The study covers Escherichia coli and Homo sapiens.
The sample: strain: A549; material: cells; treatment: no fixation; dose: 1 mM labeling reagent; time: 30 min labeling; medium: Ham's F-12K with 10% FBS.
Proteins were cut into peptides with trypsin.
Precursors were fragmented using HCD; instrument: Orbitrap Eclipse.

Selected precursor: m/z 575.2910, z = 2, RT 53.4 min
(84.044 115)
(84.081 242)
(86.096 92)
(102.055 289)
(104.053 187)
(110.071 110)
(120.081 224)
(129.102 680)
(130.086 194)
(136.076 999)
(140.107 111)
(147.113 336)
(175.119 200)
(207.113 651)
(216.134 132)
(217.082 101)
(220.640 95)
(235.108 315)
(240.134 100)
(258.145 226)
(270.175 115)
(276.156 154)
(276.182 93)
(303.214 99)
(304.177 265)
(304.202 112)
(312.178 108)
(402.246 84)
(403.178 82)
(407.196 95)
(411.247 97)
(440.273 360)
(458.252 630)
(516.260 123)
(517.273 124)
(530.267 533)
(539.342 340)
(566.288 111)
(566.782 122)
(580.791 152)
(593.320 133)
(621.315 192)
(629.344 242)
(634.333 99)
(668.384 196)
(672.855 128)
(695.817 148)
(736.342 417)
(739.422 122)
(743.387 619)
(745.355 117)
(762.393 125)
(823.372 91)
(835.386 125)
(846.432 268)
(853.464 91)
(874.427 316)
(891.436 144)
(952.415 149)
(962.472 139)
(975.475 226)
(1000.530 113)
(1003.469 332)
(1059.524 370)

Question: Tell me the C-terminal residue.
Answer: The residue is lysine (K).

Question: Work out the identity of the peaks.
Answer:
y1-18	129.102
b6	743.387
y1	147.113
b8	1003.469
b7	874.427
imm(E)	102.055
a7	846.432
b5	629.344
imm(K-17)	84.081
y2-18	258.145
a8	975.475
y1-17	130.086
imm(M)	104.053
y2	276.156
b4	516.260
precursor-17^2+	566.782
imm(E-18)	84.044
y8-18	1000.530
precursor-18^2+	566.288
y3	407.196
imm(L/I)	86.096
b3	403.178

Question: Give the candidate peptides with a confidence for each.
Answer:
* MRDILNMEK, probability 99%
Likely interfering peptide: AYVDDTPAEQMKAER/3 at m/z 575.27, with y1 175.119, b2 235.108, y5 634.333, y6 762.393, y7 891.436, y8 962.472, y9 1059.524